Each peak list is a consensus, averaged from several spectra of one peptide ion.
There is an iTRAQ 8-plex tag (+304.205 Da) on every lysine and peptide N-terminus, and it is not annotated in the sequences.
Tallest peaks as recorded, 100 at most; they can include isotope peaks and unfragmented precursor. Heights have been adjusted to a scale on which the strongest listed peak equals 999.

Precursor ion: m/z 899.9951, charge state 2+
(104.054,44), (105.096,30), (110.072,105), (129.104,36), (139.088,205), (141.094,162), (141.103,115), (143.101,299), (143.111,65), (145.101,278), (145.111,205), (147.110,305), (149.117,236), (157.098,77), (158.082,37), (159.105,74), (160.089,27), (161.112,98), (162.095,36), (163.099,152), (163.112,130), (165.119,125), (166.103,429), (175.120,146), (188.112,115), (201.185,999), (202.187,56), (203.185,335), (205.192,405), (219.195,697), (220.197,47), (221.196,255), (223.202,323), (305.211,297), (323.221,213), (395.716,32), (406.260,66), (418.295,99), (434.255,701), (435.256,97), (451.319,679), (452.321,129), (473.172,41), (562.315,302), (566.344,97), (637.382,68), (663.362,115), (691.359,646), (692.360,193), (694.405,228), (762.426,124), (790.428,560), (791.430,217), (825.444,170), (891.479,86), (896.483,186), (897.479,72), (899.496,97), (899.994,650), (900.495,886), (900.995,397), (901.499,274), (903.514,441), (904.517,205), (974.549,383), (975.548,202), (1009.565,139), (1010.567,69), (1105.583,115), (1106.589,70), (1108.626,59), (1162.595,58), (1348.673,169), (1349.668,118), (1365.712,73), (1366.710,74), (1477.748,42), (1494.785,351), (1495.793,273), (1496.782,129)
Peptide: EQEVLAMGADK 0.99
Modified residues: only the fixed ones | Formula: C63[13C]14H131N19[15N]2O25S | Calculated mass: 1797.9756 Da | Matched intensity: 54% | Bond coverage: 10 of 10 | Organism: Escherichia coli | Order not shown by the fragments: none
Peak annotations:
104.054 imm. M
305.211 intact tag
406.260 a_1
434.255 b_1
435.256 b_1 iso1
451.319 y_1
452.321 y_1 iso1
562.315 b_2
566.344 y_2
637.382 y_3
663.362 a_3
691.359 b_3
692.360 b_3 iso1
694.405 y_4
762.426 a_4
790.428 b_4
791.430 b_4 iso1
825.444 y_5
891.479 p-NH3^2+
896.483 y_6
897.479 y_6 iso1
899.994 p^2+
900.495 p^2+ iso1
900.995 p^2+ iso2
901.499 p^2+ iso3
903.514 b_5
904.517 b_5 iso1
974.549 b_6
975.548 b_6 iso1
1009.565 y_7
1010.567 y_7 iso1
1105.583 b_7
1106.589 b_7 iso1
1108.626 y_8
1162.595 b_8
1348.673 b_10
1349.668 b_10 iso1

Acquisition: Organism(s): Escherichia coli. Fragmented by HCD.